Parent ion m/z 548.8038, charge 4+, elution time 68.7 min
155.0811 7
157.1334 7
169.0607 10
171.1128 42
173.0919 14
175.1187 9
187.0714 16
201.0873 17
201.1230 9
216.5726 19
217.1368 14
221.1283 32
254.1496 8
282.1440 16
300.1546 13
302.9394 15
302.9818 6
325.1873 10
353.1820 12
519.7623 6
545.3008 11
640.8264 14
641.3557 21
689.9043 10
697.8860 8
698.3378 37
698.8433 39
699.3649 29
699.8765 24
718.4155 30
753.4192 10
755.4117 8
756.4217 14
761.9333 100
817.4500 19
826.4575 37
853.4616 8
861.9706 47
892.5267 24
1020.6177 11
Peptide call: AVEGLAESGGSTLKSIERFLK (90%)
Modified residues: none
Precursor error: +0.6 ppm
Protein: Histone acetyltransferase KAT6A (KAT6A, Q92794)
Species: Homo sapiens
Peak annotations:
ion	m/z
internal EG-H2O	169.0607
b2	171.1128
internal AE-CO	173.0919
internal EG	187.0714
internal AE	201.0873
internal SI	201.1230
b3-H2O	282.1440
b3	300.1546
y12++	689.9043
y13++	718.4155
y14-NH3++	753.4192
y14++	761.9333
y15-H2O++	817.4500
y15++	826.4575
y16-NH3++	853.4616
y16++	861.9706
y7	892.5267
y8	1020.6177

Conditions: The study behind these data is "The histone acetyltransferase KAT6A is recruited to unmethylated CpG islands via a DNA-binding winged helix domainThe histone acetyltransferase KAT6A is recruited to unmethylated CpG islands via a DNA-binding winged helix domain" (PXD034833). The material is from Homo sapiens. Recorded for this sample: strain: HEK293; material: cells; extract: FLAG immunoprecipitation. Enzyme used for proteolysis: trypsin. How were the spectra acquired? On Q Exactive HF, using HCD.